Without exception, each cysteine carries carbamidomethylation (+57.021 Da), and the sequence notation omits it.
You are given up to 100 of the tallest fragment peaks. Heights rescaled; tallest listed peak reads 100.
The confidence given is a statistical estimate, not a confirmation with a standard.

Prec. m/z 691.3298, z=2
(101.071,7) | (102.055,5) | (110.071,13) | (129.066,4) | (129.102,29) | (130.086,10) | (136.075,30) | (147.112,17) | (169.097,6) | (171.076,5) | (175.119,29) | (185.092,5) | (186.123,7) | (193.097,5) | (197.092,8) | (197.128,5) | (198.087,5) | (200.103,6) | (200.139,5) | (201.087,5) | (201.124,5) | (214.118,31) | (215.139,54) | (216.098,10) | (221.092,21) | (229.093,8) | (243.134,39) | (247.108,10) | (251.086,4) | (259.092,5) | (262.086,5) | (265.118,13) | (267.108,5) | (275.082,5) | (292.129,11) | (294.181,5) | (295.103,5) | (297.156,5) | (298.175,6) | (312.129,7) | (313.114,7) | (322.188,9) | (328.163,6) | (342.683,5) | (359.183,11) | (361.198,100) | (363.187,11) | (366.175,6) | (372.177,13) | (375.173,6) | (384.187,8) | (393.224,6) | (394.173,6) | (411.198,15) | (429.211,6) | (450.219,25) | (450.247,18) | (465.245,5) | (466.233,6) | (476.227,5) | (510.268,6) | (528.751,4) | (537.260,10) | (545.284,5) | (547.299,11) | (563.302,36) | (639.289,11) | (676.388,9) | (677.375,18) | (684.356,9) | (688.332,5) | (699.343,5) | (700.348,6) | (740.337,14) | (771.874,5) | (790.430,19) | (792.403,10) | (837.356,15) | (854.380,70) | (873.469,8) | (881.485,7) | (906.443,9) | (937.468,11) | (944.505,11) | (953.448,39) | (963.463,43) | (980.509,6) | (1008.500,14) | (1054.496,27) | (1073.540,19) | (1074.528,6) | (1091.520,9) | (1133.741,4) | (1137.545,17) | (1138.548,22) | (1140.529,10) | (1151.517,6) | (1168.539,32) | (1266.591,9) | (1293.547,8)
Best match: VNNTVNTYDWR
Est. probability: 0.99
Mods: none; Molecular formula: C60H88N18O20; Precursor error: +2.0 ppm; Matched intensity: 35%; Bond coverage: 9 of 10; Observed mass: 1380.645 Da; Order not shown by the fragments: V1-N2
Ions assigned:
| m/z | ion |
|---|---|
| 361.198 | y2 |
| 854.380 | y6 |
| 953.448 | y7 |
| 1168.539 | y9 |
| 214.118 | b2 |
| 136.075 | imm(Y) |
| 175.119 | y1 |
| 1054.496 | y8 |
| 837.356 | y6-NH3 |
| 411.198 | b4-H2O |
| 740.337 | y5 |
| 639.289 | y4 |
| 197.092 | b2-NH3 |
| 186.123 | a2 |
| 328.163 | b3 |
| 429.211 | b4 |
| 510.268 | b5-H2O |
| 1151.517 | y9-NH3 |
| 476.227 | y3 |
Probable second peptide in the scan: IEEAM[Oxidation]NILSSEK [z=2] - y1 147.112, b2 243.134, y3 363.187, b3 372.177, y4 450.219, y5 563.302, y6 676.388, y7 790.430, y8 937.468, y9 1008.500, y10 1137.545, y11 1266.591

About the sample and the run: Species of origin: Prevotella intermedia ATCC 25611 = DSM 20706. Sample details: strain: ATCC 25611; medium: brain-heart infusion and tryptic soy broth with hemin, vitamin K and cysteine; time: 24 h growth. Enzymatic digestion was performed using trypsin. MS used: Orbitrap Fusion Lumos.